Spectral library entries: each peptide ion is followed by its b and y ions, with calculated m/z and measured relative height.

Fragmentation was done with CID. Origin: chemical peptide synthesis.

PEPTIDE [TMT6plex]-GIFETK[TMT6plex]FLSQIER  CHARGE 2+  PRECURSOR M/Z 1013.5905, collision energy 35
  [287.1917:4] "b1"
  [304.1616:2] "y2"
  [373.2138:3] "y6^2"
  [400.2757:25] "b2"
  [417.2456:5] "y3"
  [545.3042:6] "y4"
  [547.3442:18] "b3"
  [567.8498:8] "b6^2"
  [625.3770:2] "y8^2"
  [632.3362:22] "y5"
  [641.3840:16] "b7^2"
  [675.9008:22] "y9^2"
  [676.3867:62] "b4"
  [697.9260:25] "b8^2"
  [740.4221:11] "y10^2"
  [741.4421:18] "b9^2"
  [745.4203:16] "y6"
  [777.4344:12] "b5"
  [805.4713:60] "b10^2"
  [813.9563:21] "y11^2"
  [862.0134:45] "b11^2"
  [870.4983:14] "y12^2"
  [892.4887:31] "y7"
  [926.5347:100] "b12^2"
  [1134.6923:25] "b6"
  [1249.7466:18] "y8"
  [1281.7607:18] "b7"
  [1350.7943:42] "y9"
  [1394.8448:24] "b8"
  [1479.8369:16] "y10"
  [1481.8768:12] "b9"
  [1609.9354:11] "b10"
  [1626.9053:24] "y11"
  [1723.0194:7] "b11"
  [1739.9894:3] "y12"
  [1852.0620:38] "b12"

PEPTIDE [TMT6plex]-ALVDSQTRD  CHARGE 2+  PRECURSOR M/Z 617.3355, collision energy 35
  [290.1459:1] "y2"
  [301.2073:12] "b1"
  [391.1936:1] "y3"
  [414.2914:15] "b2"
  [513.3598:15] "b3"
  [519.2521:1] "y4"
  [550.8167:39] "b8^2"
  [606.2842:82] "y5"
  [628.3867:100] "b4"
  [715.4188:4] "b5"
  [721.3111:8] "y6"
  [820.3795:8] "y7"
  [843.4774:10] "b6"
  [933.4636:11] "y8"
  [944.5250:4] "b7"

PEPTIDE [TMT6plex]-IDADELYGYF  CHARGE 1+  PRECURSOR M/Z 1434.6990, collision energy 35
  [458.2812:15] "b2"
  [529.3184:4] "b3"
  [644.3453:54] "b4"
  [773.3879:49] "b5"
  [886.4719:59] "b6"
  [1049.5353:63] "b7"
  [1106.5568:54] "b8"
  [1269.6200:100] "b9"

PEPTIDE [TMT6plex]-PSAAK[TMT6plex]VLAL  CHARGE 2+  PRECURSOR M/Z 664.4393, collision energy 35
  [386.7783:2] "y5^2"
  [414.2550:4] "b2"
  [415.2915:3] "y4"
  [422.2969:10] "y6^2"
  [457.8155:21] "y7^2"
  [485.2921:6] "b3"
  [501.3315:2] "y8^2"
  [506.8314:46] "b6^2"
  [556.3292:4] "b4"
  [563.3734:83] "b7^2"
  [598.8920:100] "b8^2"
  [772.5494:3] "y5"
  [843.5865:5] "y6"
  [913.5871:1] "b5"
  [914.6236:5] "y7"
  [1001.6556:2] "y8"
  [1012.6555:3] "b6"

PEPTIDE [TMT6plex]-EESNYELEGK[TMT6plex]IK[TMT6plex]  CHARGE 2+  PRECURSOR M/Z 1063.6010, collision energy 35
  [359.2128:10] "b1"
  [376.2757:21] "y1"
  [488.2554:14] "b2"
  [489.3598:16] "y2"
  [573.3865:4] "y6^2"
  [575.2874:6] "b3"
  [637.9078:3] "y7^2"
  [689.3303:25] "b4"
  [719.4395:7] "y8^2"
  [776.4610:6] "y9^2"
  [819.4248:65] "b10^2"
  [846.6177:9] "y3"
  [852.3937:24] "b5"
  [875.9668:35] "b11^2"
  [884.4983:40] "y11^2"
  [903.6392:100] "y4"
  [981.4363:65] "b6"
  [1032.6818:35] "y5"
  [1094.5204:23] "b7"
  [1145.7659:45] "y6"
  [1223.5630:71] "b8"
  [1274.8083:23] "y7"
  [1280.5844:6] "b9"
  [1437.8717:20] "y8"
  [1551.9147:8] "y9"
  [1637.8423:16] "b10"
  [1638.9467:32] "y10"
  [1750.9264:30] "b11"
  [1767.9893:11] "y11"

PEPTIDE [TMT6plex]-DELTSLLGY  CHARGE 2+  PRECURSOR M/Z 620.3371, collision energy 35
  [182.0812:3] "y1"
  [239.1026:20] "y2"
  [352.1867:27] "y3"
  [465.2708:7] "y4"
  [552.3028:10] "y5"
  [587.3238:10] "b3"
  [653.3505:3] "y6"
  [688.3715:13] "b4"
  [775.4035:17] "b5"
  [888.4876:100] "b6"
  [1001.5717:53] "b7"
  [1058.5931:23] "b8"

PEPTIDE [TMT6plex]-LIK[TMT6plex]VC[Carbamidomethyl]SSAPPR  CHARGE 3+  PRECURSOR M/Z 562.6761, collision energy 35
  [175.1190:4] "y1"
  [272.1717:2] "y2"
  [343.2543:13] "b1"
  [369.2245:11] "y3"
  [407.3018:24] "b3^2"
  [440.2616:7] "y4"
  [456.3383:27] "b2"
  [527.2936:13] "y5"
  [536.8513:16] "b5^2"
  [580.3673:9] "b6^2"
  [614.3256:20] "y6"
  [615.8450:21] "y9^2"
  [623.8833:25] "b7^2"
  [659.4019:100] "b8^2"
  [672.3870:42] "y10^2"
  [707.9282:5] "b9^2"
  [756.4547:12] "b10^2"
  [774.3563:13] "y7"
  [873.4247:7] "y8"
  [1159.7273:1] "b6"
  [1317.7965:1] "b8"